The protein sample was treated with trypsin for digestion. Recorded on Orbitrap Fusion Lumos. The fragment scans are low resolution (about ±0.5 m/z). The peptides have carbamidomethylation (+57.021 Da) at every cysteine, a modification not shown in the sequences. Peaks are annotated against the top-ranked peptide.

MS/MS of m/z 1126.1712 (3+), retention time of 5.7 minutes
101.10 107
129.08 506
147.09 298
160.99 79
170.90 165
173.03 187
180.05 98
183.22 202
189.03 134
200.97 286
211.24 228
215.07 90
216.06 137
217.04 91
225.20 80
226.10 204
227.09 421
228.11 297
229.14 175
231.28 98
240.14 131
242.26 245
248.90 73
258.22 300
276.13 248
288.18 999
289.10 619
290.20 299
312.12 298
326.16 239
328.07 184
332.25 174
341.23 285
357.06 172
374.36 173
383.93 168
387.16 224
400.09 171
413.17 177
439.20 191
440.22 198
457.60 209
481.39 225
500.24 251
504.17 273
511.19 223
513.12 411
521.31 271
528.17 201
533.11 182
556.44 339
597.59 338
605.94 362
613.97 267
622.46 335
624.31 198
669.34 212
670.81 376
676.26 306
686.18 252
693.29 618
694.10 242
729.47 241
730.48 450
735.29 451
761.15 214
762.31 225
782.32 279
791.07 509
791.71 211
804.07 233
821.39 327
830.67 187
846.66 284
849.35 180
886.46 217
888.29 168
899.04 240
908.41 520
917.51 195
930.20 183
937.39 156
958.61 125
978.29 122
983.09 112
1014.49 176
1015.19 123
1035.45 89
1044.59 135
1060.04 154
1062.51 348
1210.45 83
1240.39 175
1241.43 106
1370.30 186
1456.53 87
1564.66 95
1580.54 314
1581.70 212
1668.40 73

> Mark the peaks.
  147.09 y1
  276.13 y2
  693.29 y5
  821.39 y6
  908.41 y7
  1210.45 y10
  605.94 y10(2+)
  1580.54 y13
  791.07 y13(2+)
  983.09 y25(3+)
  189.03 b2
  528.17 b6
  1014.49 b10
  556.44 b11(2+)
  1240.39 b12
  735.29 b14(2+)
  899.04 b17(2+)
  129.08 y1-H2O
  387.16 y3-H2O
  676.26 y5-NH3
  413.17 b5-H2O
  511.19 b6-NH3
  160.99 a2
  500.24 a6
  694.10 y5+i
  1241.43 b12+i
  1581.70 y13+i

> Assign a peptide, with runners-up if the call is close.
STANGPDKNEPEVEAEQPLCSSQSQCKEEK (99%)

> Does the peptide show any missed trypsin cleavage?
2 skipped, after K8 and K27.

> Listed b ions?
b2, b6, b10, b11, b12, b14 and b17.

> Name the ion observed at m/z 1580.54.
The signal at m/z 1580.54 is annotated y13: the last 13 residues (PLCSSQSQCKEEK), charge 1+.